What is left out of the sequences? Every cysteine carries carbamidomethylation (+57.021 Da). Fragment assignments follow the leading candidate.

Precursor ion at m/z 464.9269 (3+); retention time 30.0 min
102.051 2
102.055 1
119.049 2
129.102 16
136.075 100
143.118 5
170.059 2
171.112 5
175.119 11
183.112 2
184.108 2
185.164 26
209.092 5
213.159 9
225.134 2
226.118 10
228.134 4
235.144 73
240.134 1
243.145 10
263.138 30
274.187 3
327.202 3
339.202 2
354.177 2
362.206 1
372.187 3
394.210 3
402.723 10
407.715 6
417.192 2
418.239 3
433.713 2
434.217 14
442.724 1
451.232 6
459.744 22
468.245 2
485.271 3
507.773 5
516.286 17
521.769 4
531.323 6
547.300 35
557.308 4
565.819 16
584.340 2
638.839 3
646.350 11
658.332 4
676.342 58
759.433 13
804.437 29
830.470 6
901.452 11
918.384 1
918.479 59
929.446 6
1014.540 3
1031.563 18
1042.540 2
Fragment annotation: 175.119 = y1; 274.187 = y2; 434.217 = y3; 547.300 = y4; 676.342 = y5; 804.437 = y6; 402.723 = y6^2+; 918.479 = y7; 459.744 = y7^2+; 1031.563 = y8; 516.286 = y8^2+; 565.819 = y9^2+; 263.138 = b2; 362.206 = b3; 417.192 = y3-NH3; 658.332 = y5-H2O; 394.210 = y6-NH3^2+; 901.452 = y7-NH3; 451.232 = y7-NH3^2+; 1014.540 = y8-NH3; 507.773 = y8-NH3^2+; 557.308 = y9-NH3^2+; 638.839 = y10-NH3^2+; 235.144 = a2; 185.164 = internal VI-CO; 213.159 = internal VI; 228.134 = internal IN; 243.145 = internal NK; 327.202 = internal VIN; 354.177 = internal NKE-H2O; 372.187 = internal NKE; 485.271 = internal INKE; 102.055 = Imm-E; 136.075 = Imm-Y
Putative peptide: VYVINKEICVR 99%
PTMs: only the fixed ones | Calculated monoisotopic mass: 1391.7595 Da | Precursor mass error: -0.5 ppm | Intensity explained: 83% | Bonds covered: 9 of 10 | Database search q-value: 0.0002 | Source protein: Microfibrillar-associated protein 2 (MFAP2, P55001) | Location: 129-139 | Organism: Homo sapiens | Neutral mass: 1391.759 Da | Residues whose order the peaks leave open: V1-Y2

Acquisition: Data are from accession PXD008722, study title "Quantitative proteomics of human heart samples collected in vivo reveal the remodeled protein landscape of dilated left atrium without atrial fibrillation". Sample: Homo sapiens. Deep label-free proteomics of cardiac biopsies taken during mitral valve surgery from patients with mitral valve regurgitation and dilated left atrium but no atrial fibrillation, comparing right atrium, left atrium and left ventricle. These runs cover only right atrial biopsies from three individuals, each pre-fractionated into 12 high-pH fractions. Tissue homogenized, TCA precipitated, reduced/alkylated, Lys-C/trypsin in-solution digest, C18 SepPak desalting, high-pH reversed-phase prefractionation into 12 fractions; nano-LC C18 1 h gradient, Q Exactive HF, positive ESI, data-dependent Top12 HCD. Recorded for this sample: material: right atrium biopsy; clinical group: mitral valve regurgitation; fraction: 11. Proteins were cut into peptides with trypsin. Fragmentation used: HCD.